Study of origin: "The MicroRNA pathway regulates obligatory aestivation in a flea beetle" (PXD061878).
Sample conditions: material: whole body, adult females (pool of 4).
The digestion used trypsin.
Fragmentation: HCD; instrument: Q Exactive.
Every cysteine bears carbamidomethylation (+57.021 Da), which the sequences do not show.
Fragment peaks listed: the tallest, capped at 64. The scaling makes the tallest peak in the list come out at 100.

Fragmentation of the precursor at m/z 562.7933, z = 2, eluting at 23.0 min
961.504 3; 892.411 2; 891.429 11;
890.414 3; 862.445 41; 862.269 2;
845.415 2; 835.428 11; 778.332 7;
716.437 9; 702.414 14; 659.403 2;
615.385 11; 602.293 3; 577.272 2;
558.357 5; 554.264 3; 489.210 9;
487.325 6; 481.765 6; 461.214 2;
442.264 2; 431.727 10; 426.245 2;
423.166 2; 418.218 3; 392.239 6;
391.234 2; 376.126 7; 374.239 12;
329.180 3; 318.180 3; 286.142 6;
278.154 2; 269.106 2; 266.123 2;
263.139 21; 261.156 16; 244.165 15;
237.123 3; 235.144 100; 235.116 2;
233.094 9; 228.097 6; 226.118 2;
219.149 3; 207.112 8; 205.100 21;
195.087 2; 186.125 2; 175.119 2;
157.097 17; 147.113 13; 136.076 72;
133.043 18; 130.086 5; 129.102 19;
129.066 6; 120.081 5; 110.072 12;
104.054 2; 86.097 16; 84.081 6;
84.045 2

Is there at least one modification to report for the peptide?
No modification to report.

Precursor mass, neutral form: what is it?
With 1.00728 as the proton mass, (m/z − 1.00728) × 2 = 1123.572 Da.

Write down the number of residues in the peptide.
The peptide is 10 residues long.

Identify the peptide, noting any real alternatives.
YVCSGALINK
Match probability: 99%

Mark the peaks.
immonium K-NH3 (84.08); immonium L/I (86.10); GA internal (129.07); y1-H2O (129.10); y1-NH3 (130.09); immonium C(cam) (133.04); immonium Y (136.08); y1 (147.11); a2 (235.14); y2 (261.16); b2 (263.14); SGAL internal (329.18); y3 (374.24); CSGA internal (376.13); b3 (423.17); y8^2 (431.73); y4 (487.33); y5 (558.36); y6 (615.39); y7 (702.41); y8-NH3 (845.42); y8 (862.45); y9 (961.50)